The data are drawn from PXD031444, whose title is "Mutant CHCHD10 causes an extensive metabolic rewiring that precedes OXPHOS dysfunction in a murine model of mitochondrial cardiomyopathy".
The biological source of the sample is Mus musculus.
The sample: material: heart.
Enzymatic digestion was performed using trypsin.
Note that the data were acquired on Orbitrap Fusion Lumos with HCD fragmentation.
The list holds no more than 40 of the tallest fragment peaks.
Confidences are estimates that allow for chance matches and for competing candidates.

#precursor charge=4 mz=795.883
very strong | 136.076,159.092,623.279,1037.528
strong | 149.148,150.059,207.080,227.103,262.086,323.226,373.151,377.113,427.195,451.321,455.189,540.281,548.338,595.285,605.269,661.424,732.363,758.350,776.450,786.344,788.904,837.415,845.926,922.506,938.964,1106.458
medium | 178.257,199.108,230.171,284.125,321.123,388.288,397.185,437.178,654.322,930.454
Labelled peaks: Imm-W (159.092), b6 (1037.528), Imm-Y (136.076), b5 (922.506), b12^2+ (845.926), b13^2+ (938.964), y12 (1106.458), int(K[TMTpro]D) (548.338), b11^2+ (788.904), int(PEGGGG) (455.189), b3 (377.113), int(PSQN) (427.195), b10^2+ (732.363), int(PE) (227.103), y2 (207.080), y1 (150.059), b12-NH3^2+ (837.415), int(PSQNI) (540.281), int(DIK[TMTpro]D) (776.450), int(DIK[TMTpro]) (661.424), b2 (262.086), b13-NH3^2+ (930.454), y3 (321.123), int(PEG) (284.125), int(PSQNIN) (654.322), int(PE-CO) (199.108)
Proposed sequence: TC[Carbamidomethyl]DIK[TMTpro]DPSQNINWVVPEGGGGPAYNGM
Probability: 0.90
Elemental formula: C131[13C]7H211N35[15N]2O45S2
Calculated mass: 3179.4977 Da
Matched intensity: 70%
Protein match: Electron transfer flavoprotein-ubiquinone oxidoreductase, mitochondrial (Etfdh, Q921G7)
Residues: 590-616
Species: Mus musculus